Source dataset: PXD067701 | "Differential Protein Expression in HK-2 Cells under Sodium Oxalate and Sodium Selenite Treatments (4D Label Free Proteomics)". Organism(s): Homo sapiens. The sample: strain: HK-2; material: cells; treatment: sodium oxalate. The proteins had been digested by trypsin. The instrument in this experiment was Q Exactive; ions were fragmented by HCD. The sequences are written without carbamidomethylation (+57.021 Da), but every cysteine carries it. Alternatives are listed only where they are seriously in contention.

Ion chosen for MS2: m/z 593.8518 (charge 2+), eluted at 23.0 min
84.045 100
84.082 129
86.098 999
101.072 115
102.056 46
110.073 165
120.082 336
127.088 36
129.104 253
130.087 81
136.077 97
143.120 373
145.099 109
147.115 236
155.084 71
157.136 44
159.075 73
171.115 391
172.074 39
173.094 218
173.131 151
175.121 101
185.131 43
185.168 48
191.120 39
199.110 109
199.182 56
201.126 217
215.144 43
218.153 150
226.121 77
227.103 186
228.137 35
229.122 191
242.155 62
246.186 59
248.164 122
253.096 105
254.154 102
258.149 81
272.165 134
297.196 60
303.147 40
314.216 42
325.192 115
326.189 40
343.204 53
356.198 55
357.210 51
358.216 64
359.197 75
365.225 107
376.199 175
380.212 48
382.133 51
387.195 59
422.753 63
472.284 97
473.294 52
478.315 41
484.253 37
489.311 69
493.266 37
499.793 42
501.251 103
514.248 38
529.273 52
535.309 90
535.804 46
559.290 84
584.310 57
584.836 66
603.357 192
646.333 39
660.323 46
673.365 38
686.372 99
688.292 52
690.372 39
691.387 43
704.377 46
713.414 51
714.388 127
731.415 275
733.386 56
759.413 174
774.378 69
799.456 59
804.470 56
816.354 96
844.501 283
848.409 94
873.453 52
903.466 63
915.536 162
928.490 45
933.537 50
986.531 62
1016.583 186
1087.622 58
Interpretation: VATALQNLQTK [secure]
PTMs: none | Precursor mass error: +14.6 ppm | Bonds covered: 9 of 10 | Protein match: Vinculin (VCL, P18206) | Protein positions: 466-476 | Cleavage: one end was not made by the enzyme | Order taken from the database: L8-Q9
Assignments: y1 +K 147.115, y2 +T 248.164, y4 +LQ 489.311, y5 +N 603.357, y6 +Q 731.415, y7 +L 844.501, y7^2 422.753, y8 +A 915.536, y9 +T 1016.583, y10 +A 1087.622, b2 +VA 171.115, b3 +T 272.165, b4 +A 343.204, y1-18 129.104, y1-17 130.087, y3-18 358.216, y3-17 359.197, y4-17 472.284, y6-17 714.388, y6-18^2 357.210, y9-18^2 499.793, y10-18^2 535.309, y10-17^2 535.804, b3-18 254.154, b4-18 325.192, a2 143.120, int. AT-28 145.099, int. AT-18 155.084, int. AL-28 157.136, int. AT 173.094, int. AL 185.131, int. NL 228.137, int. LQ 242.155, int. LQN 356.198, Imm-Q-17 84.045, Imm-K-17 84.082, Imm-L/I 86.098, Imm-Q 101.072